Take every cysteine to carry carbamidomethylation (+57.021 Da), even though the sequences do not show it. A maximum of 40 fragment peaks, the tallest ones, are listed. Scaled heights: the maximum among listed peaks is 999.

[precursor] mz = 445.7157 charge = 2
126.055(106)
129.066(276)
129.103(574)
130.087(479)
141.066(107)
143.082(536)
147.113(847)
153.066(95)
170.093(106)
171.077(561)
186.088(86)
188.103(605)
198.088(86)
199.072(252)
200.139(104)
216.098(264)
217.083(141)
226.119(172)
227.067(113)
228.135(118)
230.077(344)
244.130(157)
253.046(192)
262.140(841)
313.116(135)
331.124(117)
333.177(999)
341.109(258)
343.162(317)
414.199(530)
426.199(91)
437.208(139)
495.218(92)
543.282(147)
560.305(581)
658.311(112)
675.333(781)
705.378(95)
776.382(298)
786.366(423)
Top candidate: NTDNLADK
Confidence: firm
Chemical formula: C35H59N11O16 | Mass error: +3.1 ppm | Backbone bonds with an ion: 6 of 7
Ion assignments: 129.103 (y1-18); 130.087 (y1-17); 147.113 (y1); 188.103 (a2); 198.088 (b2-18); 199.072 (b2-17); 200.139 (int NL-28); 216.098 (b2); 217.083 (int TD); 228.135 (int NL); 230.077 (int DN); 244.130 (y2-18); 262.140 (y2); 313.116 (b3-18); 331.124 (b3); 333.177 (y3); 343.162 (int DNL); 414.199 (int DNLA); 543.282 (y5-17); 560.305 (y5); 658.311 (y6-17); 675.333 (y6); 776.382 (y7)

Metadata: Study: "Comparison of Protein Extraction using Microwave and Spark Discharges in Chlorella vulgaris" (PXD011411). This one is from Chlorella vulgaris. Recorded for this sample: material: whole cells; treatment: spark discharge; extract: pellet; time: directly processed. Protease: trypsin. Instrument: Q Exactive; fragmentation: HCD.